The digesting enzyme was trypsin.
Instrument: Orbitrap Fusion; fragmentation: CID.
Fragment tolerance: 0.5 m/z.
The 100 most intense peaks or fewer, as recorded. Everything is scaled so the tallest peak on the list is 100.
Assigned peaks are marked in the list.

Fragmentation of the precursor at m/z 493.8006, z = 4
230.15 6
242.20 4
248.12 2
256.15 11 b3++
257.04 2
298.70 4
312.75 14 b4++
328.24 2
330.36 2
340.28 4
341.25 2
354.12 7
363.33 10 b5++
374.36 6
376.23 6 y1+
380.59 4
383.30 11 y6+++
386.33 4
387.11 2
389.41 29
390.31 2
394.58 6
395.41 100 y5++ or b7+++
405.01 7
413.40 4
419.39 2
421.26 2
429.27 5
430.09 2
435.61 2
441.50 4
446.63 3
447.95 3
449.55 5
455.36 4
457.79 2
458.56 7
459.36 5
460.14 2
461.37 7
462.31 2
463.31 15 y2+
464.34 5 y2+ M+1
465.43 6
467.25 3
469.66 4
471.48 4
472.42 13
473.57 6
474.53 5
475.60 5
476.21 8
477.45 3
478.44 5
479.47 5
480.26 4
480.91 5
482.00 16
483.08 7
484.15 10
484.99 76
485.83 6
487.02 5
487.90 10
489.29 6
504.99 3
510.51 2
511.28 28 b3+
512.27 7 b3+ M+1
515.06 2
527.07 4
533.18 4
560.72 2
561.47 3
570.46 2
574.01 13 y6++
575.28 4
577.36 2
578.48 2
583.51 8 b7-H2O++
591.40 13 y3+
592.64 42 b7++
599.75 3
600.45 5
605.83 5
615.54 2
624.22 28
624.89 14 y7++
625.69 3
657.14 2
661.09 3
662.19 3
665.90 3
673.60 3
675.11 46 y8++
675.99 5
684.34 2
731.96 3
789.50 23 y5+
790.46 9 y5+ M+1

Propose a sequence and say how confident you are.
[TMT6plex]-SGHLTTK[TMT6plex]PTQSK[TMT6plex]
Confidence: confident, 99%